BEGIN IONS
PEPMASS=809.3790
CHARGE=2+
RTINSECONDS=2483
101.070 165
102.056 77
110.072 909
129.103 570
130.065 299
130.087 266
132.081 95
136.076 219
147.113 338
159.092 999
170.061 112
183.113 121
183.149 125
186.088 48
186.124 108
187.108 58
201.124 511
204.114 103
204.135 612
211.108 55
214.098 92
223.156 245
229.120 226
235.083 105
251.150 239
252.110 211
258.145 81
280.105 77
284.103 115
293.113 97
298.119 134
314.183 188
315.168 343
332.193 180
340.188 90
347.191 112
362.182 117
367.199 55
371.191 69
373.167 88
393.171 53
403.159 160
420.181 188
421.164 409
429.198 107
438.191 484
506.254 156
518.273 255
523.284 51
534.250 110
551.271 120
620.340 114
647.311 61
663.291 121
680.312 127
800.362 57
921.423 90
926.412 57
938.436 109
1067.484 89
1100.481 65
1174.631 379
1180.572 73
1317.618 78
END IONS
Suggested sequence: WNHLEQYEWQGK
Chance of being right: 99%
Chemical formula: C75H100N20O21; Calculated mass: 1616.7372 Da; Error: +3.9 ppm; Explained intensity: 70%; Bonds covered: 9 of 11; Protein match: Flavodoxin-like domain-containing protein (HMPREF9195_01454, A0AA87NLP7); Order taken from the database: W1-N2, Q6-Y7
Ions assigned:
- 159.092: Imm-W
- 110.072: Imm-H
- 204.135: y2+
- 129.103: y1-H2O+
- 438.191: b3+
- 421.164: b3-NH3+
- 315.168: y3-NH3+
- 147.113: y1+
- 130.087: y1-NH3+
- 518.273: y4+
- 223.156: int(HL-CO)
- 251.150: int(HL)
- 136.076: Imm-Y
- 252.110: int(NH)
- 420.181: b3-H2O+
- 314.183: y3-H2O+
- 332.193: y3+
- 101.070: Imm-Q
- 680.312: b5+
- 663.291: b5-NH3+
- 551.271: b4+
- 284.103: b2-NH3+
- 534.250: y8++
- 938.436: y7+
- 186.124: y2-H2O+
- 293.113: int(YE)
- 921.423: y7-NH3+
- 1067.484: y8+
- 1317.618: y10+
- 102.056: Imm-E
- 1180.572: y9+
- 371.191: int(LEQ)
- 1100.481: b8+
- 647.311: y5+
- 187.108: y2-NH3+
- 800.362: prec-H2O++
- 186.088: int(QG)

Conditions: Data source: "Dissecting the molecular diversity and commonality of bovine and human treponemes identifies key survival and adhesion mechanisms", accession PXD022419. Sample details: material: cell pellet. Proteins were subjected to digestion with trypsin. The instrument was Q Exactive.